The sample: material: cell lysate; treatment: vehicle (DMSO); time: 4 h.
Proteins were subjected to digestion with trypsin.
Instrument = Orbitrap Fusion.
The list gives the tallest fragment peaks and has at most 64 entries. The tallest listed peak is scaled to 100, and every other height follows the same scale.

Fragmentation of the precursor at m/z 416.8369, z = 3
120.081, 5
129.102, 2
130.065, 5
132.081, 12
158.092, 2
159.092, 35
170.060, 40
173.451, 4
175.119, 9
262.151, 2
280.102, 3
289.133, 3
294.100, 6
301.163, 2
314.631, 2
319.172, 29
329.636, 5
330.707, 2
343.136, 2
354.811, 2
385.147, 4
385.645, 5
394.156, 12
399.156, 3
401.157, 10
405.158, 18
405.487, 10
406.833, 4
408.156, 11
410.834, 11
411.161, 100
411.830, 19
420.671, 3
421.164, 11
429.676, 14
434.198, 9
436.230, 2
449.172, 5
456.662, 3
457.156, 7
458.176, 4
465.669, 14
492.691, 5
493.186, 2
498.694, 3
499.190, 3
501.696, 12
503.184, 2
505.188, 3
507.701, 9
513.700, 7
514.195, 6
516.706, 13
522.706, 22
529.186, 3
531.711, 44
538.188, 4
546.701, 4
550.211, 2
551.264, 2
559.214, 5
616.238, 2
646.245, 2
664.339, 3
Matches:
1) WFQSVEDGSR with a calcium ion in place of two protons (+37.947 Da); the site is not settled (confidence 0.90)
Taxon: Enterocloster citroniae | Observed mass: 1247.489 Da
Matched peaks:
175.119: y1
262.151: y2
319.172: y3
434.198: y4
458.176: y8²⁺
531.711: y9²⁺
354.811: y9³⁺
158.092: y1-NH3
301.163: y3-H2O
385.147: y7-H2O²⁺
449.172: y8-H2O²⁺
522.706: y9-H2O²⁺
410.834: parent-H2O³⁺
411.161: parent-NH3³⁺
120.081: imm F
159.092: imm W